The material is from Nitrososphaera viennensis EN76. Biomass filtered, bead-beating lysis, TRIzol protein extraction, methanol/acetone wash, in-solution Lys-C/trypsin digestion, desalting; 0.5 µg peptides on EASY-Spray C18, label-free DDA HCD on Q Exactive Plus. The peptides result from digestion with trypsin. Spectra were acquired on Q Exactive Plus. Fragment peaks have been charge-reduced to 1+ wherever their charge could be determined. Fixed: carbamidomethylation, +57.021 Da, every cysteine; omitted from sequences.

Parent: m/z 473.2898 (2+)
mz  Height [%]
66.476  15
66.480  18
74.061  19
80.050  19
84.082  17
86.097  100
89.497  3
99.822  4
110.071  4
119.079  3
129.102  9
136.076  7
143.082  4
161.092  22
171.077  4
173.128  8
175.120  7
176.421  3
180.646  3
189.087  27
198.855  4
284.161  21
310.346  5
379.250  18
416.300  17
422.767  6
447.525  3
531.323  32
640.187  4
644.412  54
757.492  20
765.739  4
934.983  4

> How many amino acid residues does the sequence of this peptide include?
Number of residues: 8.

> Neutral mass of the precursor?
It comes to 944.565 Da, via (m/z − 1.00728) × 2.

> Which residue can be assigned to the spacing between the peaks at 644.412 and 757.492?
Here the gap is 113.080, a match for leucine or isoleucine (L/I) with its residue mass of 113.084.

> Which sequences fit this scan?
TSLLDKIR (very strong)

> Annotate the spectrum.
- a1, 74.061
- immonium K-NH3, 84.082
- immonium L/I, 86.097
- a2, 161.092
- b2-H2O, 171.077
- y1, 175.120
- b2, 189.087
- b3-H2O, 284.161
- y6++, 379.250
- y3, 416.300
- y7++, 422.767
- y4, 531.323
- y5, 644.412
- y6, 757.492